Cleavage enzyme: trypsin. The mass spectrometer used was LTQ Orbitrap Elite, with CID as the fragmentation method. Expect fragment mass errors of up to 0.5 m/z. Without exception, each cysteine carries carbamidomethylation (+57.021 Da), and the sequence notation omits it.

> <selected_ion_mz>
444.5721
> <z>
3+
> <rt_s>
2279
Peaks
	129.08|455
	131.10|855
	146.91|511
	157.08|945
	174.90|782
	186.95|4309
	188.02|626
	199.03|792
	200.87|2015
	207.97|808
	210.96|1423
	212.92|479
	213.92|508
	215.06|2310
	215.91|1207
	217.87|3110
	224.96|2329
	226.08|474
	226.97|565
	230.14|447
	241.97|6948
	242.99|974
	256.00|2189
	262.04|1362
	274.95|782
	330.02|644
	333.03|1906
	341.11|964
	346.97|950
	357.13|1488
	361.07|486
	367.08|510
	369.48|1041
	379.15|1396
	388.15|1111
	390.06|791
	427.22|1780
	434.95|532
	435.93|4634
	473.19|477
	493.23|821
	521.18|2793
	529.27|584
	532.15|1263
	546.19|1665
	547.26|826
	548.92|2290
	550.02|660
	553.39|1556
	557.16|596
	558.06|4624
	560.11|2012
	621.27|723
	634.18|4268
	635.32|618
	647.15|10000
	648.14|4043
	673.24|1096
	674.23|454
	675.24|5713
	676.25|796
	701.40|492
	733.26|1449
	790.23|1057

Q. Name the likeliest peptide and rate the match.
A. GCETKPITGLAGK
Estimated probability: 0.98

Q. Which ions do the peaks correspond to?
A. [(217.87, "b(2)"), (346.97, "b(3)"), (379.15, "y(8) 2+"), (388.15, "y(4)"), (427.22, "y(5)-H2O"), (493.23, "y(10) 2+"), (546.19, "y(6)"), (558.06, "y(11) 2+"), (673.24, "b(6)"), (674.23, "b(6) iso1")]

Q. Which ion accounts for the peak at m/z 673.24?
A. At m/z 673.24 the ion is b(6), which denotes the first 6 residues (GCETKP), charge 1+.

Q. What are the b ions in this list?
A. b2, b3 and b6.

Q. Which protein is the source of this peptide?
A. Lipopolysaccharide heptosyltransferase 3 (waaQ, P25742), residues 226 to 238.

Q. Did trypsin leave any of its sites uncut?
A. No missed sites.